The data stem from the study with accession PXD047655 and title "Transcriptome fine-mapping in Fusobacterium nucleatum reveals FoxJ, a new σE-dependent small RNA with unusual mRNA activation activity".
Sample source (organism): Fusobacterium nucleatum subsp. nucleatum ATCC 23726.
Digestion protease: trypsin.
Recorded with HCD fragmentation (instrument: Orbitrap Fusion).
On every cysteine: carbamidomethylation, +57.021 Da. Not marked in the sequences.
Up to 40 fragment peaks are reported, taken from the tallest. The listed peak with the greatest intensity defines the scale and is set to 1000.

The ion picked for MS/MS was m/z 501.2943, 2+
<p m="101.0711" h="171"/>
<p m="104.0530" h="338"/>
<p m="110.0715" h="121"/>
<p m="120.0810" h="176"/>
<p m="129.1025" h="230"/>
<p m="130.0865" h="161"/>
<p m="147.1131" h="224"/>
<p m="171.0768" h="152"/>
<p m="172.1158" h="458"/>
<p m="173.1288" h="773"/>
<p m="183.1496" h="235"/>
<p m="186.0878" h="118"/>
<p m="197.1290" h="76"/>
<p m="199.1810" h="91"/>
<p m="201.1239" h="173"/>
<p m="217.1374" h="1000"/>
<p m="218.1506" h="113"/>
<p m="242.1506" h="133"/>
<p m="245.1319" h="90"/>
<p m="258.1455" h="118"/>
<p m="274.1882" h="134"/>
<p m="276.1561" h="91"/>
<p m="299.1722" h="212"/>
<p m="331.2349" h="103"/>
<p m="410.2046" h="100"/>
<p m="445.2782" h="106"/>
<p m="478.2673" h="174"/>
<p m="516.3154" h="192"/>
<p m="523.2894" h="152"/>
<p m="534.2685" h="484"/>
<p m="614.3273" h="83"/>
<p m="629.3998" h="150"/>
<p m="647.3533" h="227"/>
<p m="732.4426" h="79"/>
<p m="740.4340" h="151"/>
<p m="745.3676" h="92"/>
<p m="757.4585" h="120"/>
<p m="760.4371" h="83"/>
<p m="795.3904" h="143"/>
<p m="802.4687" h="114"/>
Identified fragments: 147.1131 [y(1)] | 218.1506 [y(2)] | 331.2349 [y(3)] | 445.2782 [y(4)] | 516.3154 [y(5)] | 629.3998 [y(6)] | 757.4585 [y(7)] | 245.1319 [b(2)] | 129.1025 [y(1)-H2O] | 130.0865 [y(1)-NH3] | 201.1239 [y(2)-NH3] | 740.4340 [y(7)-NH3] | 217.1374 [a(2)] | 299.1722 [int(LAN)] | 101.0711 [imm Q] | 104.0530 [imm M]
Assignment: MIQLANLAK
P(correct): 99%
Close rivals: -
Theoretical neutral mass: 1000.5739 Da
Mass error: +0.1 ppm
Share of listed intensity explained: 45%
Cleavages seen: 7 of 8
From protein: Lipoprotein (HMPREF0397_1998, D5RFL3)
Organism: Fusobacterium nucleatum
Another precursor seems to contribute: RYVDLIMNPEVR (3+, m/z 502.27): 274.1882 [y(2)] | 534.2685 [b(4)] | 614.3273 [y(5)] | 647.3533 [b(5)] | 745.3676 [y(6)] | 760.4371 [b(6)]